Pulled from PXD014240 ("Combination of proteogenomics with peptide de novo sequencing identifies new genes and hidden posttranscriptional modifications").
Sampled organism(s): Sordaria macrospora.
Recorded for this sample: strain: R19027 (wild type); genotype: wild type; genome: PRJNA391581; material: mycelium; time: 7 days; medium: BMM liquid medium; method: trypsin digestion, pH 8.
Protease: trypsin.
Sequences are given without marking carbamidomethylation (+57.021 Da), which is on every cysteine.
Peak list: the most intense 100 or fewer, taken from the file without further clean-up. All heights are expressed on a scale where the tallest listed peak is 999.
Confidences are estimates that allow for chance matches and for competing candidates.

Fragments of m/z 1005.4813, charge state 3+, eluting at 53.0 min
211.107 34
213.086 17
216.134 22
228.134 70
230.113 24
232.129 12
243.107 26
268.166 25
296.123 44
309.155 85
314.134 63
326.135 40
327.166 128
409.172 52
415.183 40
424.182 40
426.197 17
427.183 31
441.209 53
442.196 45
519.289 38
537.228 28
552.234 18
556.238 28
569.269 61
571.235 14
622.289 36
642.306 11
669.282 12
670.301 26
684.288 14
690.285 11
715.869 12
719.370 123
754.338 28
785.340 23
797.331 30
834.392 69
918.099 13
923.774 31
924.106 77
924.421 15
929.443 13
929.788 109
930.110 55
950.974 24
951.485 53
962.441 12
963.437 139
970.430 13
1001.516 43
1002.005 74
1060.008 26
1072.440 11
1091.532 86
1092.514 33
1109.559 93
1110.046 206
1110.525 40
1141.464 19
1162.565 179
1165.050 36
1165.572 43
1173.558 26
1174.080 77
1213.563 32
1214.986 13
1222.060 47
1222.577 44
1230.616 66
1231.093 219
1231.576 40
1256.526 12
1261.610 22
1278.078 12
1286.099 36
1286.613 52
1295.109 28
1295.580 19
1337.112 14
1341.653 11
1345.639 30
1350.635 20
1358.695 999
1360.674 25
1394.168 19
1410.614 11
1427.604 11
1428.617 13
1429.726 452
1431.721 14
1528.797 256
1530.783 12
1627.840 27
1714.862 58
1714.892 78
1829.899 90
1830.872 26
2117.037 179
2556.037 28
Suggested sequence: [+42.0106]-ADPTQNQTDTADSVVAPVAKEDAETTAAR
Confidence in the match: 98%
Mass error: +3.6 ppm
Matched intensity: 64%
Bond coverage: 20 of 28
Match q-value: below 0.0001
From protein: RanBD1 domain-containing protein (SMACR_01674, A0A8S9A463)
Protein positions: 2-30
Residues the ladder does not order: A1-P3, P17-V18, A23-E24, T25-R29
Fragment assignments: 213.086 is internal DP, 230.113 is internal TQ, 243.107 is internal QN, 268.166 is internal VAP, 296.123 is internal DPT-H2O, 309.155 is internal PTQ-H2O, 314.134 is internal DPT, 326.135 is b3, 327.166 is internal PTQ, 409.172 is b4-H2O, 427.183 is b4, 441.209 is internal PTQN, 442.196 is internal DPTQ, 519.289 is y5, 537.228 is b5-H2O, 569.269 is internal PTQNQ, 669.282 is b6, 719.370 is y7, 797.331 is b7, 834.392 is y8, 950.974 is y19(2+), 963.437 is y9, 1001.516 is y20(2+), 1091.532 is y10, 1109.559 is y22(2+), 1162.565 is y11, 1165.050 is y23-NH3(2+), 1173.558 is y23(2+), 1222.060 is y24-NH3(2+), 1230.616 is y24(2+), 1286.099 is y25-NH3(2+), 1341.653 is y13-NH3, 1358.695 is y13, 1429.726 is y14, 1528.797 is y15, 1627.840 is y16, 1714.892 is y17, 1829.899 is y18, 2117.037 is y21